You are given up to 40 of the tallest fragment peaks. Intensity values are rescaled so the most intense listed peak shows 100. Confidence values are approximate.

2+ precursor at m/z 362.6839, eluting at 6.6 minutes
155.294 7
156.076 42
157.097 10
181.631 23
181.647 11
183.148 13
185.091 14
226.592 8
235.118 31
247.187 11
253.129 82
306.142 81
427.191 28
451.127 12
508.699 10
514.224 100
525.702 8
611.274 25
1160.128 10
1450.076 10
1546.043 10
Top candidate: LPSSSPH (confidence 99%)
Elemental formula: C31H49N9O11 | Explained intensity: 78% | Taxon: Saccharomyces cerevisiae | Measured neutral mass: 723.353 Da | Termini: one end was not made by the enzyme | Order taken from the database: none
Interpreted peaks: y1 = 156.076; int(PS-CO) = 157.097; a2 = 183.148; int(PS) = 185.091; y2-H2O = 235.118; y2 = 253.129; y6++ = 306.142; y4 = 427.191; y5 = 514.224; y6 = 611.274

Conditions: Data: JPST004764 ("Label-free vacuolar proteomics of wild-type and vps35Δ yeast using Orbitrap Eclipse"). The sample was prepared from Saccharomyces cerevisiae. The proteins had been digested by trypsin. Recorded with HCD fragmentation (instrument: Orbitrap Eclipse).